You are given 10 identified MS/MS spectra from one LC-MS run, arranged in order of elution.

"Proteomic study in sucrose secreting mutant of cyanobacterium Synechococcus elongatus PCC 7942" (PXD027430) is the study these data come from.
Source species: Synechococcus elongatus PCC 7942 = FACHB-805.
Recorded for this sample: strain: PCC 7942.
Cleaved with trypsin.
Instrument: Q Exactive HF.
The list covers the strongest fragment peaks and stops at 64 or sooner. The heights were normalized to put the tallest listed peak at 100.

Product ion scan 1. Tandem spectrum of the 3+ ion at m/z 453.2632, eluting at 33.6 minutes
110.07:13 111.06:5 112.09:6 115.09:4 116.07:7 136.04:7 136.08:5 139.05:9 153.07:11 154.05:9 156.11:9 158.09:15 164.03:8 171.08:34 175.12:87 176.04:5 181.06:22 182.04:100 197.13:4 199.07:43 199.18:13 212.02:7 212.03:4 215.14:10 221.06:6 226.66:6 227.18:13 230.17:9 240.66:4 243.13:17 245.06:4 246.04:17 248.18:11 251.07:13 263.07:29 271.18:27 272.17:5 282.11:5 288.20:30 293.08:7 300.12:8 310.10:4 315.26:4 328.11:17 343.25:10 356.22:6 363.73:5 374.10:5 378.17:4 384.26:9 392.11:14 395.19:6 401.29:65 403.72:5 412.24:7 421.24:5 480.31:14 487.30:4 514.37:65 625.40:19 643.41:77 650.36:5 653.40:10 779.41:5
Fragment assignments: 175.12 = y1; 158.09 = y1-NH3; 480.31 = b2; 110.07 = immonium H; 343.25 = b1; 230.17 = whole tag; 112.09 = immonium R-NH3; 650.36 = y5; 779.41 = y6; 136.08 = immonium Y; 487.30 = y4; 315.26 = a1; 240.66 = b2(2+)
Best hit: (tmt)-IHVEYIQAR
How sure: 0.99
Lower-ranked matches: none found
Formula: C59[13C]4H101N16[15N]O16
Bond coverage: 6 of 8

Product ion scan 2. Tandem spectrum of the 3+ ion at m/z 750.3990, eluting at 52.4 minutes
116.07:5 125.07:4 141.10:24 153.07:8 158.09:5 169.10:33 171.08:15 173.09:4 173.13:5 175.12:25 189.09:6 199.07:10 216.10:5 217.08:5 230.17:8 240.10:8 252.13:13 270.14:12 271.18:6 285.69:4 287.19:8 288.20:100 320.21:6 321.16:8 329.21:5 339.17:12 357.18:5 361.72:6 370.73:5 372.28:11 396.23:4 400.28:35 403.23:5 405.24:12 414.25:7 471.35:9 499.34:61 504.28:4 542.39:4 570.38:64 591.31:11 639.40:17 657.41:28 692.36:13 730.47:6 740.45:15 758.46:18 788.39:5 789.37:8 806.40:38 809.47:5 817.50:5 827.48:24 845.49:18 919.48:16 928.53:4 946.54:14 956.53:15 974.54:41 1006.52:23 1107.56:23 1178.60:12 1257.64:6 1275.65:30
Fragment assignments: 288.20 = y2; 570.38 = b4; 499.34 = b3; 974.54 = b8; 806.40 = y7; 400.28 = b2; 169.10 = internal PA; 1275.65 = y12; 657.41 = b5; 175.12 = y1; 827.48 = b7-H2O; 141.10 = internal PA-CO; 1006.52 = y9; 1107.56 = y10; 758.46 = b6; 845.49 = b7; 639.40 = b5-H2O; 919.48 = y8; 956.53 = b8-H2O; 740.45 = b6-H2O; 171.08 = internal ST-H2O; 946.54 = a8; 252.13 = internal PAT-H2O; 692.36 = y6; 1178.60 = y11; 270.14 = internal PAT; 591.31 = y5; 372.28 = a2; 199.07 = internal SE-H2O; 471.35 = a3; 230.17 = whole tag; 287.19 = b1; 789.37 = y7-NH3; 271.18 = y2-NH3; 189.09 = internal ST; 1257.64 = y12-H2O; 730.47 = a6; 216.10 = internal NT; 817.50 = a7; 217.08 = internal SE; 788.39 = y7-H2O; 158.09 = y1-NH3; 403.23 = y3; 357.18 = internal PATS; 173.09 = internal AT; 504.28 = y4; 542.39 = a4
Best hit: (tmt)-GLVASTSEPATSINTSTDLR
How sure: 0.99
Lower-ranked matches: none found
Formula: C91[13C]4H162N25[15N]O36
Bond coverage: 19 of 19
Protein match: Photosystem II extrinsic protein O (psbO, P11472)

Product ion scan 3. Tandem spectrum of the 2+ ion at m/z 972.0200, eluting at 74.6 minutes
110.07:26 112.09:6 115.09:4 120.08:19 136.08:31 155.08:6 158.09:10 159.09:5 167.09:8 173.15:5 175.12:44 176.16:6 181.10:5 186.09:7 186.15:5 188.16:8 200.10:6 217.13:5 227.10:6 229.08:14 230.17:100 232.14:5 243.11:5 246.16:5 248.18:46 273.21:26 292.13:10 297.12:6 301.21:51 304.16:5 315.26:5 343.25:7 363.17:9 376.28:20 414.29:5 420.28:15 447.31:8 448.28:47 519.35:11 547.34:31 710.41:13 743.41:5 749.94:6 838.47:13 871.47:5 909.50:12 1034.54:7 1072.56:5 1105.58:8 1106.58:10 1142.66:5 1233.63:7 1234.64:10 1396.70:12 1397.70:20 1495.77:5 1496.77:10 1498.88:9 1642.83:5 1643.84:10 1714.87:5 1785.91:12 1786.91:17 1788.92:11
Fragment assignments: 230.17 = whole tag; 301.21 = b1; 448.28 = b2; 175.12 = y1; 136.08 = immonium Y; 547.34 = b3; 273.21 = a1; 1397.70 = y12 M+1; 120.08 = immonium F; 420.28 = a2; 838.47 = b5; 710.41 = b4; 909.50 = b6; 1396.70 = y12; 519.35 = a3; 158.09 = y1-NH3; 1234.64 = y11 M+1; 1643.84 = y14 M+1; 292.13 = internal YQ; 1106.58 = y10 M+1; 363.17 = internal YQA; 1105.58 = y10; 186.09 = internal AN; 1233.63 = y11; 1034.54 = y9; 112.09 = immonium R-NH3; 200.10 = internal QA; 1642.83 = y14; 1072.56 = b7; 871.47 = y8; 246.16 = y2; 243.11 = internal NQ; 743.41 = y7; 1495.77 = y13
Best hit: (tmt)-AFVYQAYQAANQLAR
How sure: 0.99
Lower-ranked matches: none found
Formula: C86[13C]4H136N23[15N]O24
Bond coverage: 10 of 14

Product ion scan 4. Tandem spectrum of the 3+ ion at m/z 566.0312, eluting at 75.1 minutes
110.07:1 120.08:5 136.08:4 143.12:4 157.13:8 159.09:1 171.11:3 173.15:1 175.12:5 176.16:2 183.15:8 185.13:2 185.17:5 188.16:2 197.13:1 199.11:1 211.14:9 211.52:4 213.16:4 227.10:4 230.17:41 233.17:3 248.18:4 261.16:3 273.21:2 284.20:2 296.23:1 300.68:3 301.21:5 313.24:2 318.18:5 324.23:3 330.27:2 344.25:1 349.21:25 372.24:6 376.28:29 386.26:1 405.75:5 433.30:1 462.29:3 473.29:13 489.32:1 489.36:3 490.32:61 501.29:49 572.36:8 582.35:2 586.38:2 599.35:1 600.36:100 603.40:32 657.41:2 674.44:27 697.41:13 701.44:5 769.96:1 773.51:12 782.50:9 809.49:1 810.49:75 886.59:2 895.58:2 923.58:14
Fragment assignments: 600.36 = b4; 810.49 = b6; 490.32 = y2; 501.29 = b3; 230.17 = whole tag; 603.40 = y3; 376.28 = y1; 674.44 = y4; 923.58 = b7; 697.41 = b5; 473.29 = a3; 773.51 = y5; 782.50 = a6; 211.14 = internal PL; 157.13 = internal AI-CO; 183.15 = internal PL-CO; 572.36 = a4; 372.24 = b2; 301.21 = b1; 185.17 = internal IV-CO; 143.12 = internal VA-CO; 213.16 = internal IV; 171.11 = internal VA; 324.23 = internal PLI; 185.13 = internal AI; 895.58 = a7; 886.59 = y6; 284.20 = internal IVA; 586.38 = y3-NH3; 273.21 = a1; 582.35 = b4-H2O; 657.41 = y4-NH3; 344.25 = a2; 197.13 = internal VP
Best hit: (tmt)-AAEVPLIVAINK(tmt)
How sure: 0.99
Lower-ranked matches: none found
Formula: C73[13C]8H140N16[15N]2O20
Bond coverage: 11 of 11

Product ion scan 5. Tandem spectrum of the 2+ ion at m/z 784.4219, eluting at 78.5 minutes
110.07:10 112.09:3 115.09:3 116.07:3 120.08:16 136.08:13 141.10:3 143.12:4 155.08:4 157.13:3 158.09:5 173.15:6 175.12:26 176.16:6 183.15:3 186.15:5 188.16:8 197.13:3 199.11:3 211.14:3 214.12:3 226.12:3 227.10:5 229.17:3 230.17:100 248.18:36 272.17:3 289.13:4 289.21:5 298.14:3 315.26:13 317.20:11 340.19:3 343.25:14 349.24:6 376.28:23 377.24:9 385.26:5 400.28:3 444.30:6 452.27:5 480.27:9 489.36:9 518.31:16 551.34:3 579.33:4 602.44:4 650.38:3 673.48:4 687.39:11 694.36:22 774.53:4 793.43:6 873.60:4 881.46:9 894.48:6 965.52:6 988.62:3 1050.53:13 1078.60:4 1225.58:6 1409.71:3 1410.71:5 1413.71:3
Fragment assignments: 230.17 = whole tag; 175.12 = y1; 518.31 = y4; 120.08 = immonium F; 343.25 = b1; 315.26 = a1; 1050.53 = b8; 687.39 = b5; 881.46 = y7; 1225.58 = y11; 444.30 = b2; 158.09 = y1-NH3; 289.13 = y2-NH3; 112.09 = immonium R-NH3
Best hit: (tmt)-ITGADFTDVLMR
How sure: 0.90
Lower-ranked matches: none found
Formula: C66[13C]4H115N16[15N]O21S
Bond coverage: 5 of 11
Protein match: Pentapeptide repeat (Synpcc7942_0313, Q31RH4)
Looks chimeric with: (tmt)-SYVDVTALLK(tmt) (2+), giving 376.28 = y1; 480.27 = b2; 489.36 = y2; 579.33 = b3; 602.44 = y3; 673.48 = y4; 694.36 = b4; 774.53 = y5; 793.43 = b5; 873.60 = y6; 894.48 = b6; 965.52 = b7; 988.62 = y7; 1078.60 = b8

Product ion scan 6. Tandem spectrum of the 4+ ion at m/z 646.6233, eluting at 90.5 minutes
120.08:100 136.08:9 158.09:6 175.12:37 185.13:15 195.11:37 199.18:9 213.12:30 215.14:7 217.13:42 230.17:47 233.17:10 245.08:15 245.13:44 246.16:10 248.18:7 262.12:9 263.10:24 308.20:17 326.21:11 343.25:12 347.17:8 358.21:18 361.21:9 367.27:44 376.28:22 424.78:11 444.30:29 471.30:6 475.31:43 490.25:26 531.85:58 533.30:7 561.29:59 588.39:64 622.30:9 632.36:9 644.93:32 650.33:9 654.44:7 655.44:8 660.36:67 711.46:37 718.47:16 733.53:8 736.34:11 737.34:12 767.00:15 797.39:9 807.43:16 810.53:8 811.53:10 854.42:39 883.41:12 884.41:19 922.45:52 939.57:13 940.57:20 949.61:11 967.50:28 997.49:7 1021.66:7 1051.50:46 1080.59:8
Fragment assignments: 120.08 = immonium F; 660.36 = b4; 588.39 = y6(2+); 561.29 = b3; 531.85 = y5(2+); 922.45 = b6; 230.17 = whole tag; 1051.50 = b7; 367.27 = y2(2+); 245.13 = internal PF; 475.31 = y4(2+); 217.13 = internal PF-CO; 644.93 = y7(2+); 490.25 = b2; 263.10 = internal FD; 376.28 = y1; 358.21 = internal PFI; 807.43 = b5; 718.47 = y8(2+); 767.00 = y9(2+); 245.08 = internal DE; 424.78 = y3(2+); 949.61 = y4; 632.36 = a4; 361.21 = b1; 733.53 = y2; 533.30 = a3; 215.14 = internal IT; 471.30 = internal PFIL
Best hit: (tmt)-MEAVFDEPFILITDK(tmt)K(tmt)
How sure: 0.99
Lower-ranked matches: none found
Formula: C112[13C]12H198N21[15N]3O32S
Bond coverage: 15 of 15
Looks chimeric with: (tmt)-LTPLGVEIFNFQGDR (3+), giving 175.12 = y1; 347.17 = y3; 444.30 = b2; 622.30 = y5; 654.44 = b4; 711.46 = b5; 736.34 = y6; 810.53 = b6; 883.41 = y7; 939.57 = b7

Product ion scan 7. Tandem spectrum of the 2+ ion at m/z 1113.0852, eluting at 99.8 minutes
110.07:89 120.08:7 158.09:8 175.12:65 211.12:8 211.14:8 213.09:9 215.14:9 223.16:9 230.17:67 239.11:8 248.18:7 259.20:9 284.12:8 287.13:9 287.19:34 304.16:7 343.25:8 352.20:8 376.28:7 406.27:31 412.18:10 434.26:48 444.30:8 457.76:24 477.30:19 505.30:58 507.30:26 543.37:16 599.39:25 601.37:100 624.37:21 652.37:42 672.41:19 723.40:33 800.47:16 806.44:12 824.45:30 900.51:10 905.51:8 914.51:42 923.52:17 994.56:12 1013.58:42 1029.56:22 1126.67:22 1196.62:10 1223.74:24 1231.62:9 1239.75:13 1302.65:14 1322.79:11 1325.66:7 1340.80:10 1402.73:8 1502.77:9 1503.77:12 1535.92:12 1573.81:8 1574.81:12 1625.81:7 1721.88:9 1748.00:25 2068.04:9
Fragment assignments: 601.37 = y5; 230.17 = whole tag; 175.12 = y1; 505.30 = b3; 434.26 = b2; 652.37 = b4; 287.19 = b1; 723.40 = b5; 406.27 = a2; 824.45 = b6; 1029.56 = y9; 624.37 = a4; 477.30 = a3; 923.52 = b7; 1302.65 = y12; 994.56 = b8; 1574.81 = y15 M+1; 1503.77 = y14 M+1; 806.44 = b6-H2O; 900.51 = y8; 1196.62 = b10; 287.13 = y2-NH3; 259.20 = a1; 1502.77 = y14; 1231.62 = y11; 905.51 = b7-H2O; 1573.81 = y15; 158.09 = y1-NH3; 1325.66 = b11; 120.08 = immonium F; 304.16 = y2
Best hit: (tmt)-GFAFATVASDELADALIER
How sure: 0.99
Lower-ranked matches: none found
Formula: C97[13C]4H158N23[15N]O32
Bond coverage: 13 of 18
Looks chimeric with: (tmt)-LTVEQNVILTHIPDAQLPTLLAEPLLTR (3+), giving 444.30 = b2; 543.37 = b3; 599.39 = y5; 672.41 = b4; 800.47 = b5; 914.51 = b6; 1013.58 = b7; 1126.67 = b8; 1223.74 = y11; 1239.75 = b9; 1340.80 = b10; 1535.92 = y14; 1748.00 = y16

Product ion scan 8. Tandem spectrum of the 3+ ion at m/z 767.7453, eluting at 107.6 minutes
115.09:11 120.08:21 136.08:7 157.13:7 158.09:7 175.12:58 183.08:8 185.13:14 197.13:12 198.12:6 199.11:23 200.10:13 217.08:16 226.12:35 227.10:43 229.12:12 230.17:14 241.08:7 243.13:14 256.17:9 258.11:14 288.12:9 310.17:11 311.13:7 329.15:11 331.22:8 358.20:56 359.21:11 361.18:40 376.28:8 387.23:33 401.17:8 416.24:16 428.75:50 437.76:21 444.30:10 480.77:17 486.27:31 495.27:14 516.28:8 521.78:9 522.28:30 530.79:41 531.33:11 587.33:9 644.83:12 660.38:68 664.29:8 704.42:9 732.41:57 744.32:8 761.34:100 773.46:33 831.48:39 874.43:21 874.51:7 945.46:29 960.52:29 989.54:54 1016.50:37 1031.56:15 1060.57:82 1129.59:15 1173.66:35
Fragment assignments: 732.41 = b4; 358.20 = y3; 831.48 = b5; 522.28 = b2; 960.52 = b6; 120.08 = immonium F; 1031.56 = b7; 230.17 = whole tag; 243.13 = y2-H2O; 359.21 = b1; 704.42 = a4; 331.22 = a1; 136.08 = immonium Y
Best hit: (tmt)-EYPLVEAQEFAIVPQPEI
How sure: 0.90
Lower-ranked matches: none found
Formula: C105[13C]4H166N21[15N]O32
Bond coverage: 7 of 17
Protein match: ABM domain-containing protein (Synpcc7942_0503, Q31QY4)
Looks chimeric with: (tmt)-TLSELTDALIAALPSTDADR (3+), giving 175.12 = y1; 361.18 = y3; 444.30 = b2; 531.33 = b3; 660.38 = b4; 664.29 = y6; 761.34 = y7; 773.46 = b5; 874.43 = y8; 874.51 = b6; 945.46 = y9; 989.54 = b7; 1016.50 = y10; 1060.57 = b8; 1129.59 = y11; 1173.66 = b9

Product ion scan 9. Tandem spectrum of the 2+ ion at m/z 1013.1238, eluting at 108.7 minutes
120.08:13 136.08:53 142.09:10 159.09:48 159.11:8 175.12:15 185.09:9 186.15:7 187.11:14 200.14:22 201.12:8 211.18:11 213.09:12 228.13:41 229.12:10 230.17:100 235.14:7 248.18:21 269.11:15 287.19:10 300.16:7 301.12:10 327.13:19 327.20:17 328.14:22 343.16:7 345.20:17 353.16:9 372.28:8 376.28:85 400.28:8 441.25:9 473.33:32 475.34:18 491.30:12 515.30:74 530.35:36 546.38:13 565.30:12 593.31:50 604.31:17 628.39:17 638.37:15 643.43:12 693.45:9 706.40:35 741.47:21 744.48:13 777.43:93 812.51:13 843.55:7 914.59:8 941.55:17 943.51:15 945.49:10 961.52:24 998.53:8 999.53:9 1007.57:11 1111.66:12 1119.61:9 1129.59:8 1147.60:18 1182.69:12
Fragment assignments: 230.17 = whole tag; 376.28 = y1; 515.30 = b3; 530.35 = y3; 473.33 = y2; 741.47 = b5; 628.39 = b4; 941.55 = b7; 744.48 = y5; 812.51 = b6; 1111.66 = b9; 1182.69 = b10; 643.43 = y4; 287.19 = b1; 400.28 = b2; 372.28 = a2; 914.59 = y7; 300.16 = internal EAV; 843.55 = y6
Best hit: (tmt)-GIDILAEAVAVTLGPK(tmt)
How sure: 0.99
Lower-ranked matches: none found
Formula: C87[13C]8H163N19[15N]2O26
Bond coverage: 14 of 15

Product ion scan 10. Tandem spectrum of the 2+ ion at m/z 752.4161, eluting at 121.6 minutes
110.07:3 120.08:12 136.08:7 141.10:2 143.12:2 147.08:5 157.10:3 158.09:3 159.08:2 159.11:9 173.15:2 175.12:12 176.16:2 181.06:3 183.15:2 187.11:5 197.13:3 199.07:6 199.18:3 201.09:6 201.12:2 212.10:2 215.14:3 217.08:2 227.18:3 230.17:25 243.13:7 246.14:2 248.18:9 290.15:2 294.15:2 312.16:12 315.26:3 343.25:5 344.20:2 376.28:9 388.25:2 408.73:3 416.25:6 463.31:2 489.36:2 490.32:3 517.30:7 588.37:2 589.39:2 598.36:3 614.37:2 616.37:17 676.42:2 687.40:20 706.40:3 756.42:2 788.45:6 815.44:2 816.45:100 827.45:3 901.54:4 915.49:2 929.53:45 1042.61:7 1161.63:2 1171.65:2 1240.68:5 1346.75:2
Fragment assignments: 816.45 = b5; 929.53 = b6; 230.17 = whole tag; 687.40 = b4; 616.37 = b3; 159.11 = internal SV-CO; 243.13 = internal EI; 517.30 = b2; 1042.61 = b7; 788.45 = a5; 201.09 = internal AE; 199.07 = internal ES-H2O; 416.25 = b1; 1240.68 = b9-H2O; 187.11 = internal SV; 147.08 = y2; 901.54 = a6; 199.18 = internal IL-CO; 157.10 = internal VG; 227.18 = internal IL; 598.36 = b3-H2O; 215.14 = internal EI-CO; 217.08 = internal ES; 201.12 = internal TV; 246.14 = y3; 388.25 = a1; 588.37 = a3; 1171.65 = b8
Best hit: (tmt)-WTVAEILESVGA
How sure: 0.99
Lower-ranked matches: none found
Formula: C66[13C]4H111N14[15N]O21
Bond coverage: 10 of 11
Protein match: Small ribosomal subunit protein uS17 (rpsQ, Q31L16)